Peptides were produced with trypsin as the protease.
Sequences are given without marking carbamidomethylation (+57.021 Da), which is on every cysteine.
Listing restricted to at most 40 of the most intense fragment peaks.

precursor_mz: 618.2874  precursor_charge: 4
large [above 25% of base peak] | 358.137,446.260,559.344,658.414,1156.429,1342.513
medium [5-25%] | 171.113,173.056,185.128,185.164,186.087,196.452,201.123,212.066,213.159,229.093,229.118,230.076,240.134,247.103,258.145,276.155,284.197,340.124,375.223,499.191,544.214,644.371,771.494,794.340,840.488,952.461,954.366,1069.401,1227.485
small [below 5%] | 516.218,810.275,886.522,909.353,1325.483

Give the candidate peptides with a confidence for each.
DGGQWSDCPHGSSVNDLVLAVEK (confidence 0.99)

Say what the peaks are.
y_6 = 658.414 | y_5 = 559.344 | y_4 = 446.260 | b_4 = 358.137 | b_3 = 230.076 | y_3 = 375.223 | y_2 = 276.155 | b_5 = 544.214 | y_2-H2O = 258.145 | int VLA = 284.197 | b_2 = 173.056 | int GQ = 186.087 | b_3-H2O = 212.066 | int DL = 229.118 | int LV-CO = 185.164 | y_7 = 771.494 | int LV = 213.159 | int LA = 185.128 | b_4-H2O = 340.124 | int DL-CO = 201.123 | int AV = 171.113 | y_8 = 886.522 | a_5 = 516.218